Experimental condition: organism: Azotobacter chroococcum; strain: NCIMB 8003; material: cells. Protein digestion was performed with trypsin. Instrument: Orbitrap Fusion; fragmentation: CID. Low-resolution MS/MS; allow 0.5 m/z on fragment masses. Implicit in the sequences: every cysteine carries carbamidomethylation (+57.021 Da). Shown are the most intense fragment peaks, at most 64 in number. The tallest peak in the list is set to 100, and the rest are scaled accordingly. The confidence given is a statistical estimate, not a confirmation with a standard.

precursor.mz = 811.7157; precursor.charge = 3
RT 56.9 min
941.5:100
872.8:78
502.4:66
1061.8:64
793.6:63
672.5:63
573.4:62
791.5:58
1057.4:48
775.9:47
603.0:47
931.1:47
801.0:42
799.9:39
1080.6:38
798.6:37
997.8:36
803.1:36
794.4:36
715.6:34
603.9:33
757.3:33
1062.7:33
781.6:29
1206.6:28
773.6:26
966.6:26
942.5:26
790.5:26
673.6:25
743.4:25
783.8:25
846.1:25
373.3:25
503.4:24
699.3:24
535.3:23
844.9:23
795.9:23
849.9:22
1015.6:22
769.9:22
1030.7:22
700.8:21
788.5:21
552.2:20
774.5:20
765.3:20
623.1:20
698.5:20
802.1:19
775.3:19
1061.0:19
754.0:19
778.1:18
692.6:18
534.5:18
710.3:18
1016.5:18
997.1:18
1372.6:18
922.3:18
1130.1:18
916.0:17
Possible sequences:
#1 CPDTPANTTVDAEGCTAVAEVVR, 0.90
Modifications: only the fixed ones | Error: +12.5 ppm | Share of listed intensity explained: 32% | Cleavages seen: 9 of 22 | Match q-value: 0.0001 | Measured neutral mass: 2432.125 Da
Assignments:
941.5:100 <?>
872.8:78 <?>
502.4:66 <y4>
1061.8:64 <y10>
793.6:63 <?>
672.5:63 <y6>
573.4:62 <y5>
791.5:58 <?>
1057.4:48 <b10>
775.9:47 <?>
603.0:47 <?>
931.1:47 <b18(2+)>
801.0:42 <?>
799.9:39 <?>
1080.6:38 <b21(2+)>
798.6:37 <?>
997.8:36 <?>
803.1:36 <?>
794.4:36 <?>
715.6:34 <b14(2+)>
603.9:33 <?>
757.3:33 <?>
1062.7:33 <y10+i>
781.6:29 <?>
1206.6:28 <?>
773.6:26 <?>
966.6:26 <b19(2+)>
942.5:26 <?>
790.5:26 <?>
673.6:25 <y6+i>
743.4:25 <y7>
783.8:25 <?>
846.1:25 <b16(2+)>
373.3:25 <y3 or b3>
503.4:24 <y4+i>
699.3:24 <?>
535.3:23 <?>
844.9:23 <?>
795.9:23 <?>
849.9:22 <?>
1015.6:22 <?>
769.9:22 <?>
1030.7:22 <?>
700.8:21 <?>
788.5:21 <?>
552.2:20 <?>
774.5:20 <?>
765.3:20 <?>
623.1:20 <?>
698.5:20 <?>
802.1:19 <?>
775.3:19 <?>
1061.0:19 <?>
754.0:19 <?>
778.1:18 <?>
692.6:18 <?>
534.5:18 <?>
710.3:18 <?>
1016.5:18 <?>
997.1:18 <?>
1372.6:18 <b13>
922.3:18 <?>
1130.1:18 <b22(2+)>
916.0:17 <?>